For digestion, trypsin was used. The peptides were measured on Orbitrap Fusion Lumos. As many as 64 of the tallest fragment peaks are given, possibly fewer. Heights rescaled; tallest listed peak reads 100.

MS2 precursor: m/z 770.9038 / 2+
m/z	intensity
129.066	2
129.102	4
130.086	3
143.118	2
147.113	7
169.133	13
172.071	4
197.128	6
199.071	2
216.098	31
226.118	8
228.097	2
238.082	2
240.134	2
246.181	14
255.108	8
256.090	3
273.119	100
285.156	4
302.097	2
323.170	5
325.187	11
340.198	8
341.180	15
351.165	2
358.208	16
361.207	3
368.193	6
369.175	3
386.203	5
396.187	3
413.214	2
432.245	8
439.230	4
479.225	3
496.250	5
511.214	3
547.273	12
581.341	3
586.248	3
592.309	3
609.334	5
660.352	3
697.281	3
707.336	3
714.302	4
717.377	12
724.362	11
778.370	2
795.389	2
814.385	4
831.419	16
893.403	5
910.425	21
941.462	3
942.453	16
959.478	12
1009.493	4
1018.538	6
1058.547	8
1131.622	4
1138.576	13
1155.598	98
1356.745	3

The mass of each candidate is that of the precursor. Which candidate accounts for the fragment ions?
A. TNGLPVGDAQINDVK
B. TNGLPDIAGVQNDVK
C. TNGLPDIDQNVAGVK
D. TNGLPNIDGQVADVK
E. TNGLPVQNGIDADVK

E, i.e. TNGLPVQNGIDADVK. b and y ions matched: 9 for A, 8 for B, 8 for C, 10 for D and 14 for E.

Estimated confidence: 99%
Peak labels:
147.113	y(1) +K
246.181	y(2) +V
361.207	y(3) +D
432.245	y(4) +A
547.273	y(5) +D
660.352	y(6) +I
717.377	y(7) +G
831.419	y(8) +N
959.478	y(9) +Q
1058.547	y(10) +V
1155.598	y(11) +P
216.098	b(2) +TN
273.119	b(3) +G
386.203	b(4) +L
129.102	y(1)-H2O
130.086	y(1)-NH3
941.462	y(9)-H2O
942.453	y(9)-NH3
1138.576	y(11)-NH3
199.071	b(2)-NH3
255.108	b(3)-H2O
256.090	b(3)-NH3
368.193	b(4)-H2O
369.175	b(4)-NH3
358.208	a(4)
169.133	internal-PV-CO
172.071	internal-NG
197.128	internal-PV
285.156	internal-NGL
302.097	internal-DAD
325.187	internal-PVQ
413.214	internal-QNGI
439.230	internal-PVQN
496.250	internal-PVQNG
609.334	internal-PVQNGI